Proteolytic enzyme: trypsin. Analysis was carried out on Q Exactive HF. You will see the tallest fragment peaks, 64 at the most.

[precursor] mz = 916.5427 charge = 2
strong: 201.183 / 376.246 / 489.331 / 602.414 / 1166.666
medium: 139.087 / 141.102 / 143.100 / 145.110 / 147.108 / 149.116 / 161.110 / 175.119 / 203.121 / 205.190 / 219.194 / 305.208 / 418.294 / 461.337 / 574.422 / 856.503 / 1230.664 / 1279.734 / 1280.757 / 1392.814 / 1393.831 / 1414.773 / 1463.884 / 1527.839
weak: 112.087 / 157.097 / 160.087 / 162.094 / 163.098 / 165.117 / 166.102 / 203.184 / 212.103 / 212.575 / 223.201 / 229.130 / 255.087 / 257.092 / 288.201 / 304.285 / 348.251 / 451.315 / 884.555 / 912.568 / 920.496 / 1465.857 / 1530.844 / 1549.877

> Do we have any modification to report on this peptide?
Yes (an iTRAQ 8-plex tag on the N-terminus and oxidation on M10).

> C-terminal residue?
The residue is arginine (R).

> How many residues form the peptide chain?
Length: 13 residues.

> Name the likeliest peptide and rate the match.
(+304.21)-ALIPNVPFQM(+15.99)LLR, confident, 99%

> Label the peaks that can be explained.
112.087 (imm R-NH3); 175.119 (y1); 212.103 (int PN); 288.201 (y2); 305.208 (cleaved tag); 348.251 (a1); 376.246 (b1); 461.337 (a2); 489.331 (b2); 574.422 (a3); 602.414 (b3); 856.503 (y7-CH4SO); 912.568 (b6); 920.496 (y7); 1166.666 (y10-CH4SO); 1230.664 (y10); 1414.773 (b10-NH3); 1527.839 (b11-NH3)

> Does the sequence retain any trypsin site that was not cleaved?
None present.

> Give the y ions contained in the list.
y1, y2, y7 and y10.

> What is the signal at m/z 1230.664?
The m/z 1230.664 peak is y10, meaning the last 10 residues (PNVPFQMLLR), charge 1+.

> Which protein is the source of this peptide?
Pyruvate carboxylase (A0A3Q1GTK0), residues 632 to 644; number of other genes with the same peptide: 1.